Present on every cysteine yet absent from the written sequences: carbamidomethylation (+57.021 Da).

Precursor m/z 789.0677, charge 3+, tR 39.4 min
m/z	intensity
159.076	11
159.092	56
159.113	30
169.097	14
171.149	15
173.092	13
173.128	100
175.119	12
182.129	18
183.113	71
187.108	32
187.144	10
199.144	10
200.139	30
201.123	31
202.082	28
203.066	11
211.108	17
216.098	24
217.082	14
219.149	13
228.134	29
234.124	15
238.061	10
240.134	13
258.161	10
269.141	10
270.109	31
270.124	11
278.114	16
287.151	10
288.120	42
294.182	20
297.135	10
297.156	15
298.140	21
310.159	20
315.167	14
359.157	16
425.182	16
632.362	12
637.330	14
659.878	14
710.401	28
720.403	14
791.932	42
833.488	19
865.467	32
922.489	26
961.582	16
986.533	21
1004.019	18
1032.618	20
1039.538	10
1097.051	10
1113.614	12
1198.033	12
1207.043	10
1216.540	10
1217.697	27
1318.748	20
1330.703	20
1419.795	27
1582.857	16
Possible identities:
  ATDAYNFYTTGQAKIQQGLFK	0.99
Molecular formula: C108H161N27O33
Calculated monoisotopic mass: 2364.1750 Da
Organism: Drosophila melanogaster
Peak assignments: 173.092 b2, 270.109 b3-H2O, 288.120 b3, 294.182 y2, 359.157 b4, 425.182 int YNF, 659.878 y12++, 710.401 y13++, 720.403 y6, 791.932 y14++, 833.488 y7, 865.467 y15++, 922.489 y16++, 961.582 y8, 1004.019 y17++, 1032.618 y9, 1039.538 y18++, 1097.051 y19++, 1217.697 y11, 1318.748 y12, 1419.795 y13, 1582.857 y14

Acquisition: Origin (species): Drosophila melanogaster. Recorded for this sample: material: ovary; genotype: transgenic Zucchini-TurboID; treatment: bait: Zucchini-TurboID; extract: streptavidin-enriched biotinylated peptides. The sample was digested using trypsin. The peptide ions were fragmented by HCD; the mass spectrometer was Orbitrap Eclipse.